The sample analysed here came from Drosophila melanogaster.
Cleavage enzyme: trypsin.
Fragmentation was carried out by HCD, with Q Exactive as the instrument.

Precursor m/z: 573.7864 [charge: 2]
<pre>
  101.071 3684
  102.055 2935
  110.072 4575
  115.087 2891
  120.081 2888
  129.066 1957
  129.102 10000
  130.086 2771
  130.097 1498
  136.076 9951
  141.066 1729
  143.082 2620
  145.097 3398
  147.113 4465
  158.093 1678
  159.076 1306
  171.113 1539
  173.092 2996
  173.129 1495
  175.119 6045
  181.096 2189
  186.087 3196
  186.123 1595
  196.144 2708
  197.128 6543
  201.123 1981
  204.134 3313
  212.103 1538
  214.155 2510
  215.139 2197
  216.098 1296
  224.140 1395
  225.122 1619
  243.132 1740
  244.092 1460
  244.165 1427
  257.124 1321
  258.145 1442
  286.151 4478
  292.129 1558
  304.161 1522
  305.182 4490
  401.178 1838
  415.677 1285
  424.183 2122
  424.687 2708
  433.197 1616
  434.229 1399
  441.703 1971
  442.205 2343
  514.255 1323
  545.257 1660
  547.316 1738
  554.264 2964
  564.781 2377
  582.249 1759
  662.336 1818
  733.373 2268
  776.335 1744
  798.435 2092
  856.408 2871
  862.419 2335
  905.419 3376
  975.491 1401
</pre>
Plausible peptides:
- QLNEDLETGK (0.99)
Modifications: none | Monoisotopic mass: 1145.5564 Da | Precursor error: +1.6 ppm | Precursor neutral mass: 1145.558 Da
Peak labels: 101.071 a1, 102.055 Imm-E, 129.102 y1-H2O, 130.086 y1-NH3, 147.113 y1, 186.123 y2-H2O, 204.134 y2, 214.155 a2, 224.140 b2-H2O, 225.122 b2-NH3, 305.182 y3, 434.229 y4, 564.781 precursor-H2O^2, 582.249 b5-H2O, 662.336 y6, 905.419 y8